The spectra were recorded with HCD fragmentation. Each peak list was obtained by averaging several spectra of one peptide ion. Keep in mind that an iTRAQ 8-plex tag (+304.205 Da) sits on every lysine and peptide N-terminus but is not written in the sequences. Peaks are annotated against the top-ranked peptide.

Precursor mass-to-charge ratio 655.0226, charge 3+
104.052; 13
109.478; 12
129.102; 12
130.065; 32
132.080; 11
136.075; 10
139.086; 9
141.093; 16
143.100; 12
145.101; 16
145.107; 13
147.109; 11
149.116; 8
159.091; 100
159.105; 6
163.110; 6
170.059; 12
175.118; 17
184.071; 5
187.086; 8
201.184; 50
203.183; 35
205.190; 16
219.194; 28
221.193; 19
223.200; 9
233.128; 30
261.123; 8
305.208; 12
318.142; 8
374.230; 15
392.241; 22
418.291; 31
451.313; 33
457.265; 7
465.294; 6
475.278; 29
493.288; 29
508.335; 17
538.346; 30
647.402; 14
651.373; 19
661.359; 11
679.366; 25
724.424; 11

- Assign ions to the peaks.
  136.075	imm(Y)
159.091	imm(W)
305.208	intact tag
318.142	PYG internal
392.241	b1
451.313	y1
465.294	a2
475.278	b2-H2O
493.288	b2
538.346	y2
651.373	a3
661.359	b3-H2O
679.366	b3
724.424	y3

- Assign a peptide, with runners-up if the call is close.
  STWPYGSGVWSK (99%)

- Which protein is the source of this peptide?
  Threonine synthase 1, chloroplastic (TS1, Q9S7B5), residues 139 to 150.

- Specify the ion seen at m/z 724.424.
  Peak at m/z 724.424, assigned y3: the last 3 residues (WSK), charge 1+.

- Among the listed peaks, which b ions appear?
  b1, b2 and b3.